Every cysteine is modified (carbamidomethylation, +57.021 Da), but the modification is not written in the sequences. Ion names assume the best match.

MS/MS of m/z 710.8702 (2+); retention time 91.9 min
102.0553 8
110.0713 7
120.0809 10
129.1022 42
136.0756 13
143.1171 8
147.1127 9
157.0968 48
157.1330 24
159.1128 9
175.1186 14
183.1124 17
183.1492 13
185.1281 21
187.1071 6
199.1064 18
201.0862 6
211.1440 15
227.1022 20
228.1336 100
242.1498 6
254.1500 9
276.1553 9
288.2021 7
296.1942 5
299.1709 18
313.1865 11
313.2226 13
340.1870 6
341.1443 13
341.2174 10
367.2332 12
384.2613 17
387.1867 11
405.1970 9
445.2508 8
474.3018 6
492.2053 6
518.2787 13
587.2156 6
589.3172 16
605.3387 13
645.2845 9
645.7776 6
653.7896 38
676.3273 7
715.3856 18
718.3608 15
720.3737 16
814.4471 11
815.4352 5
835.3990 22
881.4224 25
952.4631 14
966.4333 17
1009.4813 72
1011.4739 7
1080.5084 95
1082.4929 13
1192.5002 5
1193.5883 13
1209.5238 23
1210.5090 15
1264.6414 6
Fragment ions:
- 147.1127: y1+ +K
- 276.1553: y2+ +E
- 405.1970: y3+ +E
- 518.2787: y4+ +L
- 589.3172: y5+ +A
- 718.3608: y6+ +E
- 881.4224: y7+ +Y
- 952.4631: y8+ +A
- 1009.4813: y9+ +G
- 1080.5084: y10+ +A
- 1264.6414: y12+ +AL
- 157.0968: b2+ +GV
- 228.1336: b3+ +A
- 341.2174: b4+ +L
- 387.1867: y3-H2O+
- 129.1022: a2+
- 313.2226: a4+
- 157.1330: int AL-CO
- 185.1281: int AL
- 201.0862: int EA
- 242.1498: int LAG
- 313.1865: int ALAG
- 102.0553: immonium E
- 136.0756: immonium Y
Candidate peptides:
1) GVALAGAYEALEEK: 0.99
Formula: C63H101N15O22; Theoretical neutral mass: 1419.7246 Da; Backbone bonds with an ion: 12 of 13; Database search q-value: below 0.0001; Species: Bacillus atrophaeus; Precursor neutral mass: 1419.726 Da; Residues the ladder does not order: G1-V2

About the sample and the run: Biological source: Bacillus atrophaeus ATCC 9372. Conditions of this sample: strain: ATCC 9372; material: spores; extract: SDS-PAGE single band, trypsin digest. Protein digestion was performed with trypsin. The peptides were measured on Q Exactive HF.